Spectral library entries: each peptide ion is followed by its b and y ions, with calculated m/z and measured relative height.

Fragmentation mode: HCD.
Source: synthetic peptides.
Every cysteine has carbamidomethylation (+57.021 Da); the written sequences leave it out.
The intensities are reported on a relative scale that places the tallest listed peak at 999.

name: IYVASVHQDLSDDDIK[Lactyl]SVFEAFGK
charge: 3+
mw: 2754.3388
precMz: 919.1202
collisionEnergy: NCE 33
mz_array: [147.11, 204.13, 277.15, 351.20, 376.22, 422.24, 542.79, 551.28, 698.35, 770.42, 779.85, 797.42, 884.45, 898.48, 936.45, 1013.51, 1084.57, 1126.59, 1190.57, 1197.65, 1240.10, 1328.65, 1443.68, 1558.70, 1671.79]
intensity_array: [181, 311, 461, 374, 167, 290, 93, 209, 532, 88, 59, 234, 999, 114, 47, 150, 679, 221, 85, 82, 64, 79, 66, 470, 249]
assignment: ["y1", "y2", "b2", "y3", "b3", "y4", "y9++", "y5", "y6", "b7", "b14++", "y7", "y8", "b8", "b16++", "b9", "y9", "b10", "y21++", "y10", "y22++", "b12", "b13", "b14", "b15"]

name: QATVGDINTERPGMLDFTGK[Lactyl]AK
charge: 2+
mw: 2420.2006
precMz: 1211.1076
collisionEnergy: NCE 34
mz_array: [147.11, 200.10, 218.15, 301.15, 400.22, 418.27, 475.29, 576.34, 723.40, 838.43, 925.48, 973.97, 1011.50, 1061.04, 1111.56, 1185.59, 1236.63, 1698.81, 1736.86]
intensity_array: [520, 752, 697, 415, 202, 351, 999, 466, 783, 399, 849, 206, 418, 284, 272, 399, 660, 826, 345]
assignment: ["y1", "b2", "y2", "b3", "b4", "y3", "y4", "y5", "y6", "y7", "y16++", "b18++", "y18++", "y19++", "y20++", "b11", "y11", "b16", "y15"]

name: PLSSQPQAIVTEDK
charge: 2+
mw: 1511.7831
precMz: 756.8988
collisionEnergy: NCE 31
mz_array: [147.11, 211.14, 262.14, 298.18, 385.21, 391.18, 492.23, 500.77, 513.27, 591.30, 651.83, 704.38, 708.37, 738.38, 775.42, 809.42, 903.48, 922.50, 1000.53, 1021.57, 1128.59, 1215.62, 1302.65, 1366.68, 1415.74]
intensity_array: [137, 385, 185, 312, 109, 49, 242, 31, 234, 207, 3, 70, 2, 40, 46, 50, 68, 56, 999, 51, 57, 86, 196, 7, 27]
assignment: ["y1", "b2", "y2", "b3", "b4", "y3", "y4", "y9++", "b5", "y5", "y12++", "y6", "y13++", "b7", "y7", "b8", "y8", "b9", "y9", "b10", "y10", "y11", "y12", "b13", "y13"]

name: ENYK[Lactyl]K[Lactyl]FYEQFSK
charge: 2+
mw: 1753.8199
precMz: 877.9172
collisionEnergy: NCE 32
mz_array: [147.11, 234.14, 244.09, 381.21, 407.16, 509.27, 574.78, 607.27, 638.31, 674.84, 756.37, 801.38, 804.86, 807.39, 948.45, 954.46, 1117.52, 1148.56, 1348.68, 1511.74]
intensity_array: [223, 456, 714, 482, 223, 408, 26, 165, 320, 111, 4, 611, 2, 69, 999, 35, 15, 856, 237, 42]
assignment: ["y1", "y2", "b2", "y3", "b3", "y4", "y8++", "b4", "y5", "y9++", "y10++", "y6", "b11++", "b5", "y7", "b6", "b7", "y8", "y9", "y10"]